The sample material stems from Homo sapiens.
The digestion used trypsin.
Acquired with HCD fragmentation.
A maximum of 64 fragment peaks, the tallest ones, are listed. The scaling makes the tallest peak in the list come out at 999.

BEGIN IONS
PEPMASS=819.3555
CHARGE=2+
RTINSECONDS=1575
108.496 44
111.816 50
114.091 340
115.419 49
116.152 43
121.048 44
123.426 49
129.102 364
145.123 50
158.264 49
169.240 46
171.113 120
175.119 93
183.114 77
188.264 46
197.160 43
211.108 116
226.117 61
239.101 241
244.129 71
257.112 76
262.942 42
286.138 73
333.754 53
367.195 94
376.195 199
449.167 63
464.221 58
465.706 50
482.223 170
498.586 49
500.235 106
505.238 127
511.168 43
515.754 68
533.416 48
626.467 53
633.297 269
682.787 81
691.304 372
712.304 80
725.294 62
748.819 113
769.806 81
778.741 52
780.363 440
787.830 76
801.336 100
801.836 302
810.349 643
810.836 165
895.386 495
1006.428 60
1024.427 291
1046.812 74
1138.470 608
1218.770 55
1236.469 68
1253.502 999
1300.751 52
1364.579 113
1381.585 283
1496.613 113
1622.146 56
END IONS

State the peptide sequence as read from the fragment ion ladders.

Converting the precursor at m/z 819.3555 (2+) to neutral mass gives 1636.696 Da.

y ladder, starting at 19.018 for water plus a proton, read from the C-terminus:
y1 175.119: +156.101 = R
y3 376.195: +201.076 = a gap that may be N + S (this step gives no order)
y4 505.238: +129.043 = E
y5 633.297: +128.059 = Q
y6 780.363: +147.066 = F
y7 895.386: +115.023 = D
y8 1024.427: +129.041 = E
y9 1138.470: +114.043 = N
y10 1253.502: +115.032 = D
y11 1381.585: +128.083 = K
y12 1496.613: +115.028 = D
Interval from the last y ion to the full peptide (MH+): 141.09 = V with the terminal +42.01

b ladder (N-terminus first), start = proton (1.007):
b2 257.112: +256.105 = perhaps Q + Q
b4 500.235: +243.123 = a gap that may be D + K, or R + S (this step gives no order)

That gives (ac)-VDKDNEDFQE[201.076]R; these steps do not settle the rest.

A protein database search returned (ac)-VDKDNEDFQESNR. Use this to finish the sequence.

SN accounts for the 201.076 gap (calc. 201.075).
The peptide's calculated mass is 1636.697 Da.

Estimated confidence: 99%
Assigned peaks: 114.091 = a1; 175.119 = y1; 239.101 = b2-H2O; 244.129 = DK internal; 257.112 = b2; 367.195 = b3-H2O; 376.195 = y3; 482.223 = b4-H2O; 500.235 = b4; 505.238 = y4; 633.297 = y5; 682.787 = y11-NH3²⁺; 691.304 = y11²⁺; 748.819 = y12²⁺; 780.363 = y6; 810.349 = parent-H2O²⁺; 810.836 = parent-NH3²⁺; 895.386 = y7; 1006.428 = y8-H2O; 1024.427 = y8; 1138.470 = y9; 1236.469 = y10-NH3; 1253.502 = y10; 1364.579 = y11-NH3; 1381.585 = y11; 1496.613 = y12